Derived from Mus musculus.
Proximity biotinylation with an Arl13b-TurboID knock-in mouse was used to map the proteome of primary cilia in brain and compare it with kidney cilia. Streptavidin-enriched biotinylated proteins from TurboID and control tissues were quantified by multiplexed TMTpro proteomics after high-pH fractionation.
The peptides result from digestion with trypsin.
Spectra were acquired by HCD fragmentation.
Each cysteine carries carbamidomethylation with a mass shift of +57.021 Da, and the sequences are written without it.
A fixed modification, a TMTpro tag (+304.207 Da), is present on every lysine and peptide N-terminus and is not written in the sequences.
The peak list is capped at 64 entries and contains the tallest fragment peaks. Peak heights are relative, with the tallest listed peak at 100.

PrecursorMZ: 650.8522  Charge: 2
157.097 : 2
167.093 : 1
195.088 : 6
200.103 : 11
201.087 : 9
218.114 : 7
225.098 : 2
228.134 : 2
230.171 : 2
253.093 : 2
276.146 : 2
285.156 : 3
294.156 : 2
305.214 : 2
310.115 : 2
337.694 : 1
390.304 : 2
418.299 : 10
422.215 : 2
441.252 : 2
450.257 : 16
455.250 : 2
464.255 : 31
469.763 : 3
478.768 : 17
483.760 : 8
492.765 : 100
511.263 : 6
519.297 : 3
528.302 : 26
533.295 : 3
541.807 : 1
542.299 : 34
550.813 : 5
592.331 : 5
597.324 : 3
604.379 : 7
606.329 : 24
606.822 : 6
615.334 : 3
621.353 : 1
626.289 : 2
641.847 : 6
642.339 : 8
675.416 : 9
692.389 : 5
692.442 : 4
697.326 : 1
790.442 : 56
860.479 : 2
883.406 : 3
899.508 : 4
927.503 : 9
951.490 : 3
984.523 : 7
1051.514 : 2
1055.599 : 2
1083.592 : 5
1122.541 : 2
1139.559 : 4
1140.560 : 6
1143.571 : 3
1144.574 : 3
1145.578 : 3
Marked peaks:
m/z 218.114: y2
m/z 511.263: y5
m/z 626.289: y6
m/z 697.326: y7
m/z 883.406: y8
m/z 418.299: b1
m/z 604.379: b2
m/z 675.416: b3
m/z 790.442: b4
m/z 927.503: b5
m/z 464.255: b5 2+
m/z 984.523: b6
m/z 492.765: b6 2+
m/z 1083.592: b7
m/z 542.299: b7 2+
m/z 606.329: b8 2+
m/z 200.103: y2-H2O
m/z 201.087: y2-NH3
m/z 455.250: b5-H2O 2+
m/z 483.760: b6-H2O 2+
m/z 533.295: b7-H2O 2+
m/z 597.324: b8-H2O 2+
m/z 390.304: a1
m/z 899.508: a5
m/z 1055.599: a7
m/z 641.847: p-H2O 2+
m/z 642.339: p-NH3 2+
m/z 157.097: internal GV
m/z 167.093: internal HG-CO
m/z 195.088: internal HG
m/z 225.098: internal DH-CO
m/z 228.134: internal VQ
m/z 253.093: internal DH
m/z 285.156: internal GVQ
m/z 294.156: internal HGV
m/z 310.115: internal DHG
m/z 422.215: internal HGVQ
m/z 305.214: intact tag
Peptide candidates:
1) LWADHGVQA	99%
Modified residues: only the fixed ones
Elemental formula: C53[13C]7H90N14[15N]2O16
Calculated monoisotopic mass: 1299.6896 Da
Matched intensity: 76%
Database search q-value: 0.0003
Source protein: Guanine nucleotide-binding protein G(i) subunit alpha-2 (Gnai2, P08752)
Position in protein: 131-139
Species: Mus musculus
Precursor neutral mass: 1299.690 Da
Peptide ends: one end was not made by the enzyme
Residues the ladder does not order: none